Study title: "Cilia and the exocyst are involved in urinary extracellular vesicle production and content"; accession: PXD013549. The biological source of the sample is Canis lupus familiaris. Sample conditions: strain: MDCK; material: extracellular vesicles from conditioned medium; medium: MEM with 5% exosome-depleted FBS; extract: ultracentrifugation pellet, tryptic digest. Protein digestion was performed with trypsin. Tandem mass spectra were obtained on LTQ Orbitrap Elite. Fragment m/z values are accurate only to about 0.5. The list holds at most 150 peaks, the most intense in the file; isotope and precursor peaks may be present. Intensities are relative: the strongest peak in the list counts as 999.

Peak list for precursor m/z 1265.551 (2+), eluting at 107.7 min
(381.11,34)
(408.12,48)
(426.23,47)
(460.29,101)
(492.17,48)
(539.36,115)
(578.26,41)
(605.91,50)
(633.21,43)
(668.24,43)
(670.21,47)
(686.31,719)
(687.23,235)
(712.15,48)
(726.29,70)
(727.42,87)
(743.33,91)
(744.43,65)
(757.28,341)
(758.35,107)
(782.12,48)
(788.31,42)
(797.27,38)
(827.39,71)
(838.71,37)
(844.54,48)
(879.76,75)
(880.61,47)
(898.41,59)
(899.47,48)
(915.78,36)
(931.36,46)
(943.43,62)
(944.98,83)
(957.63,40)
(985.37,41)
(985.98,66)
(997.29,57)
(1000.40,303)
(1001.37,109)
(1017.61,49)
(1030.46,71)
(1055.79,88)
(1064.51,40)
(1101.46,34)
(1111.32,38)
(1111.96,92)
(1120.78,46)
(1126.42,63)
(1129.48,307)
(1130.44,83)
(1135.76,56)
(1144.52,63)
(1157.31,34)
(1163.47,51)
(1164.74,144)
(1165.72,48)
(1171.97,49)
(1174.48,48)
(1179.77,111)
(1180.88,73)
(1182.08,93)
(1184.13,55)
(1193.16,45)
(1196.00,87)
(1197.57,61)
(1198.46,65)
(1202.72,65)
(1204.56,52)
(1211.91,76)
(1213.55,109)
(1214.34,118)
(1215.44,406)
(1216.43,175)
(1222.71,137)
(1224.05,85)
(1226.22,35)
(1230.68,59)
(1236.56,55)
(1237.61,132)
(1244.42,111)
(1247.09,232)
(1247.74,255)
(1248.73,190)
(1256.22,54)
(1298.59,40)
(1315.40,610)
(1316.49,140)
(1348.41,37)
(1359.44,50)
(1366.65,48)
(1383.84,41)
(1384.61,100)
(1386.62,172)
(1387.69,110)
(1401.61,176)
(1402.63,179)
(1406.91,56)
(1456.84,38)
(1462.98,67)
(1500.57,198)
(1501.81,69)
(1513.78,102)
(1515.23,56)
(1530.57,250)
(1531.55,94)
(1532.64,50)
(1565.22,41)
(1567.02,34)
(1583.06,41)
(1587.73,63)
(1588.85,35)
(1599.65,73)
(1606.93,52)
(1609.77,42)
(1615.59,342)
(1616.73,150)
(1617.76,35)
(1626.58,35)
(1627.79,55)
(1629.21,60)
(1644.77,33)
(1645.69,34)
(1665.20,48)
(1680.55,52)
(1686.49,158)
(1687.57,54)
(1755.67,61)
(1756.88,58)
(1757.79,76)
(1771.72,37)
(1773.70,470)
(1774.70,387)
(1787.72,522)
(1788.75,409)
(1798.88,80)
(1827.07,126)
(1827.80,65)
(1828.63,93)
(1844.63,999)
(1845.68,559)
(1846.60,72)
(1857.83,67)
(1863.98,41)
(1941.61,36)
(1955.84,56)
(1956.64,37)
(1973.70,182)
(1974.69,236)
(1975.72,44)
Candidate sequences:
#1 DNLTLWTADNAGEEGGEAPEEPQS: 0.99
Mods: none | Intensity explained: 64% | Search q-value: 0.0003 | Source protein: Stratifin (SFN, A0A8C0N3J1) | Position in protein: 225-248 | Observed mass: 2529.087 Da
Fragment annotation:
y4 460.29
y6 686.31
y7 757.28
y9 943.43
y10 1000.40
y11 1129.48
y13 1315.40
y14 1386.62
y15 1500.57
y16 1615.59
y17 1686.49
y18 1787.72
y19 1973.70
b6 743.33
b7 844.54
b9 1030.46
b10 1144.52
b11 1215.44
b13 1401.61
b14 1530.57
b15 1587.73
b16 1644.77
b17 1773.70
b18 1844.63
y6-H2O 668.24
y11-H2O 1111.32
y19-H2O 1955.84
b4-H2O 426.23
b5-H2O 539.36
b6-NH3 726.29
b7-NH3 827.39
b8-NH3 898.41
b10-H2O 1126.42
b11-H2O 1197.57
b11-NH3 1198.46
b13-NH3 1384.61
b16-H2O 1626.58
b16-NH3 1627.79
b17-H2O 1755.67
b18-NH3 1827.80
y6 iso1 687.23
y7 iso1 758.35
y10 iso1 1001.37
y11 iso1 1130.44
b11 iso1 1216.43
y13 iso1 1316.49
y14 iso1 1387.69
b13 iso1 1402.63
b14 iso1 1531.55
b15 iso1 1588.85
y16 iso1 1616.73
b16 iso1 1645.69
y17 iso1 1687.57
b17 iso1 1774.70
y18 iso1 1788.75
b18 iso1 1845.68
y19 iso1 1974.69